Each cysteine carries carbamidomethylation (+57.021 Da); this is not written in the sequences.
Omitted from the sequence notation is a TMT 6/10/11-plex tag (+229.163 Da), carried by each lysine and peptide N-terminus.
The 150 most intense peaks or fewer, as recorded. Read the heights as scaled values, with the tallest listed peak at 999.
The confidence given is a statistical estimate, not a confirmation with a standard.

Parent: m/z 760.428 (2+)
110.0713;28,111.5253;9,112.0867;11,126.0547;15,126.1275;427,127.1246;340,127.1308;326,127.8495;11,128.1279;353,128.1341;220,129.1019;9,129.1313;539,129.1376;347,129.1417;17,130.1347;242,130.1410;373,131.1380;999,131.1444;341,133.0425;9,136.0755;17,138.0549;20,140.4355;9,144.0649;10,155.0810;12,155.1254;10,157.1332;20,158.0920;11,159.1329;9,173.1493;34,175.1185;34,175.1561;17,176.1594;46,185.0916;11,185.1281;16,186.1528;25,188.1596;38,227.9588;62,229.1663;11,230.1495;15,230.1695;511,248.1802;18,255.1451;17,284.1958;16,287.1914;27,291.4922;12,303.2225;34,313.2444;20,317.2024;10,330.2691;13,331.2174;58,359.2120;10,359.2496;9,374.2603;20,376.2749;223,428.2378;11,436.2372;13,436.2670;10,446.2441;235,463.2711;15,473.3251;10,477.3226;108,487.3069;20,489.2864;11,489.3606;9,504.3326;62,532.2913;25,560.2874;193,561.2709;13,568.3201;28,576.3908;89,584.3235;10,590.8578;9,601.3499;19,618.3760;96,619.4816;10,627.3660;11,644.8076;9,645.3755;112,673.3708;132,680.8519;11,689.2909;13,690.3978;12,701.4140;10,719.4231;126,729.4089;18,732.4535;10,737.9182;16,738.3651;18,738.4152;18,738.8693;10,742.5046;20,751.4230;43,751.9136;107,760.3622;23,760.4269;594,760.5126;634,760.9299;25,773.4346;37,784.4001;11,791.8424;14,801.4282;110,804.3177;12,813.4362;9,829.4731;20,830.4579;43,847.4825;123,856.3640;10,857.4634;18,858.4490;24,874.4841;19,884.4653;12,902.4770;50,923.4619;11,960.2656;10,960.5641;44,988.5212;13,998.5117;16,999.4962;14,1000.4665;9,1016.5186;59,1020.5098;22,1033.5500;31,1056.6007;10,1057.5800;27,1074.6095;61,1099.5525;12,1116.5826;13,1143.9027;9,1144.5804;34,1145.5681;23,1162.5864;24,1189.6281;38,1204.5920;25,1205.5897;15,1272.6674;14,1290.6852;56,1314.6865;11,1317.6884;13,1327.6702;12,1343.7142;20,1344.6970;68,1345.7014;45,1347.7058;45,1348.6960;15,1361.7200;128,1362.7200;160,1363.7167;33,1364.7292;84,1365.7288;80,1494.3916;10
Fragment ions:
- y1 +K, 376.27
- y2 +Q, 504.33
- y3 +N, 618.38
- y4 +T, 719.42
- y5 +Q, 847.48
- y6 +I, 960.56
- y7 +N, 1074.61
- y8 +D, 1189.63
- b1 +T, 331.22
- b2 +D, 446.24
- b3 +N, 560.29
- b4 +I, 673.37
- b5 +Q, 801.43
- b6 +T, 902.48
- b7 +N, 1016.52
- b8 +Q, 1144.58
- y1-NH3, 359.25
- y2-NH3, 487.31
- y3-NH3, 601.35
- y4-H2O, 701.41
- y5-H2O, 829.47
- y5-NH3, 830.46
- y7-H2O, 1056.60
- y7-NH3, 1057.58
- b2-H2O, 428.24
- b5-NH3, 784.40
- b6-H2O, 884.47
- b7-H2O, 998.51
- b7-NH3, 999.50
- a1, 303.22
- a3, 532.29
- a4, 645.38
- a5, 773.43
- a6, 874.48
- a7, 988.52
- a8, 1116.58
- p-H2O^2, 751.42
- p-NH3^2, 751.91
- p^2, 760.43
- whole tag, 230.17
- tag reporter, 126.13
- tag reporter, 127.12
- tag reporter, 127.13
- tag reporter, 128.13
- tag reporter, 128.13
- tag reporter, 129.13
- tag reporter, 129.14
- tag reporter, 129.14
- tag reporter, 130.13
- tag reporter, 130.14
- tag reporter, 131.14
- tag reporter, 131.14
- p^2 isotope, 760.93
Top hit: TDNIQTNQK, almost certain, 99%
Mods: only the fixed ones; Molecular formula: C58[13C]8H112N16[15N]2O22; Theoretical neutral mass: 1518.8408 Da; Intensity explained: 73%; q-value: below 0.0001; Protein match: Ergic53, isoform A (ergic53, Q9V3A8); Observed mass: 1518.841 Da; Residues the ladder does not order: none

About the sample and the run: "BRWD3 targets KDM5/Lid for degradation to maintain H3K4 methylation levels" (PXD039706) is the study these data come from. The specimen is from Drosophila melanogaster. The sample: material: embryos; time: 18-24 h after egg laying; extract: anti-HA immunoprecipitation; mixed conditions: BRWD3-HA IP and Oregon-R control IP, 3 replicates each. The peptides result from digestion with trypsin. Fragmentation: HCD; instrument: Orbitrap Fusion.